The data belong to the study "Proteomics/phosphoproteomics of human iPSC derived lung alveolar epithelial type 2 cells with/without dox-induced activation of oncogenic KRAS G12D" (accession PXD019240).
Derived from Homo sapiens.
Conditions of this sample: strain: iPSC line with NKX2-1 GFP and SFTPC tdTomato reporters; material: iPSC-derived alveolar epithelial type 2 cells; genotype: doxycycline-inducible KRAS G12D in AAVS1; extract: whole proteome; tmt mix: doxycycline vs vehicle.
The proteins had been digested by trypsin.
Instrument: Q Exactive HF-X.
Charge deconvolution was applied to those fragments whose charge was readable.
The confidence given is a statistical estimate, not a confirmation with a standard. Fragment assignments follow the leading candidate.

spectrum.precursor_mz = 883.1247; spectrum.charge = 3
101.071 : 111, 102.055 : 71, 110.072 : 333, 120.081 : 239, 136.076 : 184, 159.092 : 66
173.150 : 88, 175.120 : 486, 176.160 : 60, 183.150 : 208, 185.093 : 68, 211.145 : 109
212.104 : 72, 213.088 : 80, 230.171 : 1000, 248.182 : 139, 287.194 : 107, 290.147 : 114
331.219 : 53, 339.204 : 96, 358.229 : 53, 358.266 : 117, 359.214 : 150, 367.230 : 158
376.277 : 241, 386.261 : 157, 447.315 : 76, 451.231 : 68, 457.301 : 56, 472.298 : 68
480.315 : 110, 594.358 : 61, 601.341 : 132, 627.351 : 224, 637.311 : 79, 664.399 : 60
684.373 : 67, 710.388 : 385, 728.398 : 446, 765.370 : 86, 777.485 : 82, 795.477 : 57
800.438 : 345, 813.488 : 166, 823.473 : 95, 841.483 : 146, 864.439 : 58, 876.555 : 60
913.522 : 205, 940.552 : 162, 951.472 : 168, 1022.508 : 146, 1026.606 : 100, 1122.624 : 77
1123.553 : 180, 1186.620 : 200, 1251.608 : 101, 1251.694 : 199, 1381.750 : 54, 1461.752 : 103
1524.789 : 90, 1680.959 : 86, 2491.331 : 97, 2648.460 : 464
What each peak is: 175.120 = y_1 +R, 451.231 = y_3 +FE, 637.311 = y_4 +W, 765.370 = y_5 +Q, 864.439 = y_6 +V, 951.472 = y_7 +S, 1022.508 = y_8 +A, 1123.553 = y_9 +T, 1251.608 = y_10 +Q, 1461.752 = y_12 +PL, 367.230 = b_1 +(+229.16)-H, 480.315 = b_2 +L, 627.351 = b_3 +M(+15.99), 728.398 = b_4 +T, 841.483 = b_5 +L, 940.552 = b_6 +V, 1186.620 = b_8 +MD, 664.399 = b_4-CH4SO, 710.388 = b_4-H2O, 777.485 = b_5-CH4SO, 823.473 = b_5-H2O, 876.555 = b_6-CH4SO, 1122.624 = b_8-CH4SO, 813.488 = a_5, 183.150 = int(PL-CO), 185.093 = int(DP-CO), 211.145 = int(PL), 213.088 = int(DP), 339.204 = int(PLQ), 101.071 = immonium Q, 102.055 = immonium E, 110.072 = immonium H, 120.081 = immonium F, 159.092 = immonium W, 230.171 = cleaved tag
Shortlist:
1) (+229.16)-HLM(+15.99)TLVMDPLQTASVQWFER	0.99
PTMs: a TMT 6/10/11-plex tag on the N-terminus and oxidation on M3; Calculated monoisotopic mass: 2646.3501 Da; Error: +0.8 ppm; Matched intensity: 63%; Bonds covered: 16 of 19; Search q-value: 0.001; Protein's organism: Homo sapiens; Measured neutral mass: 2646.352 Da; Residues whose order the peaks leave open: M7-D8, P9-L10, F18-E19